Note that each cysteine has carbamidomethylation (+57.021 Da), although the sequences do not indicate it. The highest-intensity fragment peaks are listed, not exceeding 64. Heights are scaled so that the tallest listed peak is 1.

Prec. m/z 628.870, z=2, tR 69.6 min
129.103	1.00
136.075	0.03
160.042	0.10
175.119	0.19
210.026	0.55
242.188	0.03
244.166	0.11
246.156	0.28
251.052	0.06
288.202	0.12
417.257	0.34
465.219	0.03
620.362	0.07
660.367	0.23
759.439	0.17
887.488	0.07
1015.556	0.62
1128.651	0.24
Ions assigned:
175.119 y1
242.188 b2
246.156 y2
620.362 p-NH3++
660.367 y6
759.439 y7
887.488 y8
1015.556 y10
1128.651 y11
Rank 1: KLGAQVSVVEAR (very strong, 99%)
Elemental formula: C54H97N17O17
Explained intensity: 45%
Order not fixed by the main ion series: G3-A4, S7-E10

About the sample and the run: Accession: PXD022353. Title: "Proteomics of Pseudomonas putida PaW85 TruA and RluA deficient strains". The origin of the sample is Pseudomonas putida KT2440. Experimental condition: strain: PaW85 (KT2440 isogenic); material: whole cells; genotype: wild type; medium: M9 glucose + casamino acids; time: mid-log phase. The protease here was trypsin. The mass spectrometer was LTQ Orbitrap XL.